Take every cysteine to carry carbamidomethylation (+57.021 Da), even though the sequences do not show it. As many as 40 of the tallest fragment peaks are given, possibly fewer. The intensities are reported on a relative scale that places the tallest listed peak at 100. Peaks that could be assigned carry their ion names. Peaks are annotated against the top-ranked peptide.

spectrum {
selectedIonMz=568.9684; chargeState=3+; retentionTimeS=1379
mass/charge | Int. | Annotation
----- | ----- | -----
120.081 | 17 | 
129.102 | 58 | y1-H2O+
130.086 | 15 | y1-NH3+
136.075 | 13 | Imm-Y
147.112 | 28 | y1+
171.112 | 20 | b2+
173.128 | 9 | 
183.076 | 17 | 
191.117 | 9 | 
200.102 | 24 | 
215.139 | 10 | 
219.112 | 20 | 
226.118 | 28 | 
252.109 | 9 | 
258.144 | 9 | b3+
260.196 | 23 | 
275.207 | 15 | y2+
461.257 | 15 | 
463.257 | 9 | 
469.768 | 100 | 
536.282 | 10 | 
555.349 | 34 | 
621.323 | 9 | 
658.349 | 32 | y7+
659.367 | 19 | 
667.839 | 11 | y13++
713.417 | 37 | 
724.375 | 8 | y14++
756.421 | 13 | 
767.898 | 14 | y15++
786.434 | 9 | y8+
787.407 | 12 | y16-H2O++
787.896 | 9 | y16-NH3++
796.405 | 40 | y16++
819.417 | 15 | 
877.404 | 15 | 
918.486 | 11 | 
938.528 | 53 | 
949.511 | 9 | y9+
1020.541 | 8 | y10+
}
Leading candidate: IGSLENAAYKPGGGDKK (99%)
Modified residues: none | Theoretical neutral mass: 1703.8842 Da | Error: -0.5 ppm | Backbone bonds with an ion: 10 of 16 | Residues whose order the peaks leave open: E5-A7, P11-D15

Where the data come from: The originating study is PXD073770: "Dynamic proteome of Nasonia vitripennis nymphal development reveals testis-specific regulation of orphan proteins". Taxon: Nasonia vitripennis. Protease for the digest: trypsin. Spectra from Q Exactive HF.